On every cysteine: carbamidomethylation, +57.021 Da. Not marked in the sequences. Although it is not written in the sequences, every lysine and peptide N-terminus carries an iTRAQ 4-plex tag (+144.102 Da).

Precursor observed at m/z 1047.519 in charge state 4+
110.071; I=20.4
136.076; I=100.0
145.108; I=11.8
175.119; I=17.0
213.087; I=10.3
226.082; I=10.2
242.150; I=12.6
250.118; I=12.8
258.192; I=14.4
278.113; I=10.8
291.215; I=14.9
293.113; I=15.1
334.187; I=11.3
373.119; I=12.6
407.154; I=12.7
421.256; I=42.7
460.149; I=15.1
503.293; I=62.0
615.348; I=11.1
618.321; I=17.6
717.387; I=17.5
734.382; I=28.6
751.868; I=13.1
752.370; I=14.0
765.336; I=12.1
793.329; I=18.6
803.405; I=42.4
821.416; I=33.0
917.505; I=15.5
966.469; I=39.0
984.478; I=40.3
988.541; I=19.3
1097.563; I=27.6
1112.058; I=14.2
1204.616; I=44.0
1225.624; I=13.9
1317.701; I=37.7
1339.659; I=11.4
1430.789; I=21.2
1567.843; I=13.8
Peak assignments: 175.119 [y1 +R] | 503.293 [y4 +LNT] | 618.321 [y5 +D] | 717.387 [y6 +V] | 917.505 [y8 +SL] | 988.541 [y9 +A] | 1204.616 [y11 +SE] | 1317.701 [y12 +I] | 1430.789 [y13 +L] | 1567.843 [y14 +H] | 1112.058 [y20 2+] | 258.192 [b1 +L] | 421.256 [b2 +Y] | 734.382 [b5 +PSE] | 821.416 [b6 +S] | 984.478 [b7 +Y] | 1097.563 [b8 +L] | 1225.624 [b9 +Q] | 1339.659 [b10 +N] | 803.405 [b6-H2O] | 966.469 [b7-H2O] | 213.087 [int(PD)] | 242.150 [int(LQ)] | 250.118 [int(NY-CO)] | 278.113 [int(NY)] | 293.113 [int(YE)] | 334.187 [int(PVH)] | 373.119 [int(PDC)] | 407.154 [int(NYE)] | 460.149 [int(PDCS)] | 110.071 [imm(H)] | 136.076 [imm(Y)] | 145.108 [whole tag]
Sequence: LYPSESYLQNYEVAYPDCSPVHLISEASLVDLNTR
Posterior probability: 0.99
Lower-ranked matches: none
Mods: only the fixed ones
Theoretical neutral mass: 4186.0327 Da
Share of listed intensity explained: 90%
Bonds covered: 19 of 34
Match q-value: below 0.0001
Protein match: Mitochondrial amidoxime reducing component 2 (Mtarc2, Q922Q1)
Organism: Mus musculus
Residues the ladder does not order: P3-E5, Y11-Y15, P16-V21, S25-E26, S28-L29, L32-T34

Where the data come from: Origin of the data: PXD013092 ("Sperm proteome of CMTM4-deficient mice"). Sampled organism(s): Mus musculus. Conditions of this sample: material: sperm; itraq mix: Cmtm4 knockout and wild type. The peptides result from digestion with trypsin. Recorded on Q Exactive.